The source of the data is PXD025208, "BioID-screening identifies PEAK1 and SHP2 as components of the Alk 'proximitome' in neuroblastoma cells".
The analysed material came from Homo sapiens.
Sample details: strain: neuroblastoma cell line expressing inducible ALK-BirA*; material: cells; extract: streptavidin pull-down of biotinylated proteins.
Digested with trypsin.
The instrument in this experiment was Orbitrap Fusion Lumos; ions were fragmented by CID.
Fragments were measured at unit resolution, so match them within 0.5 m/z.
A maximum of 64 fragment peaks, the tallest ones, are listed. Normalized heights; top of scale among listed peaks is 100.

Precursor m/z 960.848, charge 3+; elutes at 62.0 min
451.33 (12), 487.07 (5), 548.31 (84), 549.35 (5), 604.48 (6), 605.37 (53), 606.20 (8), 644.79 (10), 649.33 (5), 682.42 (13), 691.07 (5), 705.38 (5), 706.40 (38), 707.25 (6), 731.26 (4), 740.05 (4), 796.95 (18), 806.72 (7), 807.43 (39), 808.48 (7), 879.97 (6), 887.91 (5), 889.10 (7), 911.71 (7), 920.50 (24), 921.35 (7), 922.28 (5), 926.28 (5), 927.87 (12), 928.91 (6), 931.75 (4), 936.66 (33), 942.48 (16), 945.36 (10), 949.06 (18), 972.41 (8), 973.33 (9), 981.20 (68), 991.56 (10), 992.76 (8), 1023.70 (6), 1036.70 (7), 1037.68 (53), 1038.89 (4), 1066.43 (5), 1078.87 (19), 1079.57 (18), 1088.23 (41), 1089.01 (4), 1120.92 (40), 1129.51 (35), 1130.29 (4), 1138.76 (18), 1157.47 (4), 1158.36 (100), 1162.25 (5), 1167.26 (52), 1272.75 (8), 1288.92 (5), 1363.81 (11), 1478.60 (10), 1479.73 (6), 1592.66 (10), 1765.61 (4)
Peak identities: 451.33 [y1], 548.31 [y2], 605.37 [y3], 706.40 [y4], 807.43 [y5], 920.50 [y6], 991.56 [y7], 644.79 [y10^2], 1363.81 [b9], 682.42 [b9^2], 1478.60 [b10], 740.05 [b10^2], 1592.66 [b11], 945.36 [b14^2], 981.20 [b15^2], 1037.68 [b16^2], 1088.23 [b17^2], 1138.76 [b18^2], 1167.26 [b19^2], 879.97 [b13-H2O^2], 936.66 [b14-H2O^2], 1078.87 [b17-H2O^2], 1129.51 [b18-H2O^2], 796.95 [b11^2 or y19^3], 549.35 [y2+i], 606.20 [y3+i], 707.25 [y4+i], 808.48 [y5+i], 921.35 [y6+i], 1479.73 [b10+i]
Match: (+304.21)-TSHVENDYIDNPSLALTTGPK(+304.21)
Estimated probability: 99%
PTMs: a TMTpro tag on the N-terminus and a TMTpro tag on K21; Monoisotopic mass: 2879.5162 Da; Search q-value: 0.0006; From protein: Protein sprouty homolog 4 (SPRY4, Q9C004); Protein positions: 45-65; Measured neutral mass: 2879.522 Da